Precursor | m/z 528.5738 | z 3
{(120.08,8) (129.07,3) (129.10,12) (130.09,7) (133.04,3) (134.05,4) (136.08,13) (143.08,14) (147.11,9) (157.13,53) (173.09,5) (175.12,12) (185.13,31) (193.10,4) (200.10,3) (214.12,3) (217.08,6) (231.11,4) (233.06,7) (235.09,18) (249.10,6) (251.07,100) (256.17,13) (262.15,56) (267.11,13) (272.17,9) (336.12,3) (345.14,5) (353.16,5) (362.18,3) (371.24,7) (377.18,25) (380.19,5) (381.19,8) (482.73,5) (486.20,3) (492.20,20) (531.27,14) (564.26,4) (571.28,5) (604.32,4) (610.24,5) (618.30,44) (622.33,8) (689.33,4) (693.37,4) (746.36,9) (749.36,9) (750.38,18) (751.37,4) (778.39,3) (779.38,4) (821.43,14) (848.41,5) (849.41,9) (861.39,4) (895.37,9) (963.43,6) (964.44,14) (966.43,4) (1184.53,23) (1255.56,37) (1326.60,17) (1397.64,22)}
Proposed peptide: ASGHPC[Carbamidomethyl]LN[Deamidated]GASC[Carbamidomethyl]VPR [near certain, 99%]
Modifications: carbamidomethylation on C6, deamidation on N8 and carbamidomethylation on C12
Monoisotopic mass: 1582.6980 Da
Explained intensity: 16%
Protein match: Agrin (AGRN, O00468)
Residues: 1825-1839
Taxon: Homo sapiens
Residues whose order the peaks leave open: A1-H4, P5-C6
Assignments: 175.12: y1; 272.17: y2; 371.24: y3; 531.27: y4; 618.30: y5; 689.33: y6; 746.36: y7; 861.39: y8; 353.16: b4; 610.24: b6; 895.37: b9; 966.43: b10; 133.04: imm(C(cam))

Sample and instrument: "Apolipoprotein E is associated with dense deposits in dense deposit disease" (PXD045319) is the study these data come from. Species of origin: Homo sapiens. Proteins were subjected to digestion with trypsin.